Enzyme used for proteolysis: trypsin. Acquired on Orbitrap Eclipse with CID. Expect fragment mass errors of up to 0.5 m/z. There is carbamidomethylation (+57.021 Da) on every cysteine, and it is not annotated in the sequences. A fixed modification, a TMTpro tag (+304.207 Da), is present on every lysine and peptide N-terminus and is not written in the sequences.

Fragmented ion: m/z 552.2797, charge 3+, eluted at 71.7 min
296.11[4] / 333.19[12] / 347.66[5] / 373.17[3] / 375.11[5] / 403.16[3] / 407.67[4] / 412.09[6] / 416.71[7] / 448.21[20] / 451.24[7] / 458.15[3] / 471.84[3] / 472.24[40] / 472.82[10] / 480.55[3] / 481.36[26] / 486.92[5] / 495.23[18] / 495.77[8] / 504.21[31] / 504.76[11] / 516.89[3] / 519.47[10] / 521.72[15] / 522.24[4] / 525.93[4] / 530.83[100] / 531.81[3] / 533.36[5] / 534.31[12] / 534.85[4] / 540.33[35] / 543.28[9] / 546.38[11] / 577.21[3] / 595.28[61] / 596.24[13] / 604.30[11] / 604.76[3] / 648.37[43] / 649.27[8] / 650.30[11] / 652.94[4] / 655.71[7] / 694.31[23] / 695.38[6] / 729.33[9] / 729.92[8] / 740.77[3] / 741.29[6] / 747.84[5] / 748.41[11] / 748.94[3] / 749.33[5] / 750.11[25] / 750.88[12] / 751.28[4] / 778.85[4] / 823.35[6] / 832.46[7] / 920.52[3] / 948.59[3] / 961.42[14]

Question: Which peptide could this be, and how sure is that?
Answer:
#1 DLDPSEVFDGTR (0.99)

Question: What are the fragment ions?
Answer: 333.19 = y3; 347.66 = y6^2; 448.21 = y4; 472.24 = b6-18^2; 481.36 = b6^2; 495.23 = y9-18^2; 504.21 = y9^2; 530.83 = b7^2; 533.36 = b2; 546.38 = prec-18^3; 595.28 = y5; 596.24 = y5 13C; 604.30 = b8^2; 648.37 = b3; 649.27 = b3 13C; 694.31 = y6; 695.38 = y6 13C; 823.35 = y7; 832.46 = b5; 961.42 = b6